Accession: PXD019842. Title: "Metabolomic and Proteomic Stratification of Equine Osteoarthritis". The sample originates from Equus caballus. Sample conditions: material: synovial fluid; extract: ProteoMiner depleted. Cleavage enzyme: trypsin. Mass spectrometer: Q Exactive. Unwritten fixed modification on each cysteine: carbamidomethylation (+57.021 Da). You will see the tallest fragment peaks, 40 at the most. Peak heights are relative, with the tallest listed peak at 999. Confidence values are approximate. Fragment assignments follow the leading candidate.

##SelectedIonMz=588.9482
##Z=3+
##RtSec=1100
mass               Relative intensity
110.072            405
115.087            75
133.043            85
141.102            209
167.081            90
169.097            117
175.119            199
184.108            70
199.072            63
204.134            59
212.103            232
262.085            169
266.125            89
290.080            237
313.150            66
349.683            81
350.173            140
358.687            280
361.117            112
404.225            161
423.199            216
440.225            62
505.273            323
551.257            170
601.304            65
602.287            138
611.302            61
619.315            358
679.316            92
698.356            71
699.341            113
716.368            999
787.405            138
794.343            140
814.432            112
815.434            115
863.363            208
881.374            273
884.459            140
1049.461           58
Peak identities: 175.12 is y1, 404.23 is y4, 505.27 is y5, 619.32 is y6, 716.37 is y7, 358.69 is y7++, 787.41 is y8, 884.46 is y9, 423.20 is b4, 212.10 is b4++, 551.26 is b5, 679.32 is b6, 794.34 is b7, 881.37 is b8, 1049.46 is b10, 601.30 is y6-H2O, 602.29 is y6-NH3, 698.36 is y7-H2O, 699.34 is y7-NH3, 349.68 is y7-H2O++, 350.17 is y7-NH3++, 863.36 is b8-H2O, 141.10 is int(PA-CO), 169.10 is int(PA), 266.13 is int(HQ), 313.15 is int(PNT), 110.07 is imm H
Match: DGLHQQDSPAPNTGTAR (99%)
Modified residues: none; Chemical formula: C71H113N25O28; Monoisotopic mass: 1763.8187 Da; Precursor error: +2.3 ppm; Intensity explained: 81%; Protein's organism: Equus caballus; Observed mass: 1763.823 Da